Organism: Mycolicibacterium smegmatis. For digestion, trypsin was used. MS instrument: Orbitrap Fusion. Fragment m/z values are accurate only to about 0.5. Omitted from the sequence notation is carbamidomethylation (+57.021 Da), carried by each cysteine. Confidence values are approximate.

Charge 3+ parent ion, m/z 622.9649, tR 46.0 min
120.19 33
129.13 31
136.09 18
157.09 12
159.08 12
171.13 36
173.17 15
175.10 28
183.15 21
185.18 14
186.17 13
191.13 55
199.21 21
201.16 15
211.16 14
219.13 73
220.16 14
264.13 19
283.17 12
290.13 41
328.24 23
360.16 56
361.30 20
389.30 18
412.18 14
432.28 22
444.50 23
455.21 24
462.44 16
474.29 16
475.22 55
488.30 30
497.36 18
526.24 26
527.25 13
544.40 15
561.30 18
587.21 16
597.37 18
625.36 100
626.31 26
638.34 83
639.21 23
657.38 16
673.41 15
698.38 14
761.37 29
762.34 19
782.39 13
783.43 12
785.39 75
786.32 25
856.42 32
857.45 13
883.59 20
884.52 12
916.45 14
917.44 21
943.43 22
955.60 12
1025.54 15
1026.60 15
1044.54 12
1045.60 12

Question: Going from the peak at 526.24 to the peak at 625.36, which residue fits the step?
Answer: The residue mass of valine (V) is 99.07, which matches the gap of 99.12.

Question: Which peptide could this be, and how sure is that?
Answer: M[Oxidation]GLHAVPTTSAFYDNAR [almost certain, 99%]

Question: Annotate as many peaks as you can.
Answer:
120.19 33 imm F
129.13 31 ?
136.09 18 imm Y
157.09 12 y1-H2O
159.08 12 ?
171.13 36 ?
173.17 15 ?
175.10 28 y1
183.15 21 ?
185.18 14 ?
186.17 13 ?
191.13 55 ?
199.21 21 ?
201.16 15 ?
211.16 14 ?
219.13 73 ?
220.16 14 ?
264.13 19 ?
283.17 12 ?
290.13 41 a3
328.24 23 ?
360.16 56 y3
361.30 20 ?
389.30 18 ?
412.18 14 b8²⁺
432.28 22 ?
444.50 23 ?
455.21 24 b4
462.44 16 ?
474.29 16 ?
475.22 55 y4
488.30 30 ?
497.36 18 b10-H2O²⁺
526.24 26 b5
527.25 13 ?
544.40 15 ?
561.30 18 ?
587.21 16 ?
597.37 18 ?
625.36 100 b6
626.31 26 b6 M+1
638.34 83 y5
639.21 23 y5 M+1
657.38 16 ?
673.41 15 ?
698.38 14 ?
761.37 29 ?
762.34 19 ?
782.39 13 ?
783.43 12 ?
785.39 75 y6
786.32 25 y6 M+1
856.42 32 y7
857.45 13 y7 M+1
883.59 20 ?
884.52 12 ?
916.45 14 ?
917.44 21 ?
943.43 22 y8
955.60 12 ?
1025.54 15 ?
1026.60 15 ?
1044.54 12 y9
1045.60 12 ?

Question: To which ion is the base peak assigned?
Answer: For m/z 625.36, the assignment is b6: the first 6 residues (MGLHAV), charge 1+.

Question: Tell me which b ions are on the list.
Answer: b4, b5, b6 and b8.